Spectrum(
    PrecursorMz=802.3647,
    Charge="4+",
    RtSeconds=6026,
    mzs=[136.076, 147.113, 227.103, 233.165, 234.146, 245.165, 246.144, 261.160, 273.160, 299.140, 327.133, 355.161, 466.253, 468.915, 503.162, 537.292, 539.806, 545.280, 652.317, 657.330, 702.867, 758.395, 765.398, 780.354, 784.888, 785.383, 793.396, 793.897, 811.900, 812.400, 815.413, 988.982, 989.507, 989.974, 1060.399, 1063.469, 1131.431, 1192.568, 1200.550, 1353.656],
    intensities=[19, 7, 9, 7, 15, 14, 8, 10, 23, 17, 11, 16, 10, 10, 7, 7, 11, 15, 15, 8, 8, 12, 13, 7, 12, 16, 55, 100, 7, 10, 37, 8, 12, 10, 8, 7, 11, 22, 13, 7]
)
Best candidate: DEEEVEEEAAVPEQPQAEGPEVGGGVNGAQR, strong
Modifications: none | Calculated monoisotopic mass: 3205.4283 Da | Precursor mass error: +0.4 ppm | Share of listed intensity explained: 19% | Bonds covered: 8 of 30 | Organism: Gallus gallus | Observed mass: 3205.430 Da | Stretches of unproven order: D1-E4, V5-A9, P12-Q14, P15-V22, G24-V26, N27-R31
Peak labels: 545.28 [y5]; 758.40 [y8 +GGV]; 815.41 [y9 +G]; 811.90 [y17++]; 988.98 [y20++ +PEQ]; 503.16 [b4]; 1060.40 [b9]; 1131.43 [b10 +A]; 812.40 [y17++ 13C]

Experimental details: The sample: organism: Gallus gallus; fraction: high-pH fraction 7. Cleavage enzyme: trypsin. Tandem mass spectra were obtained on Q Exactive by means of HCD fragmentation.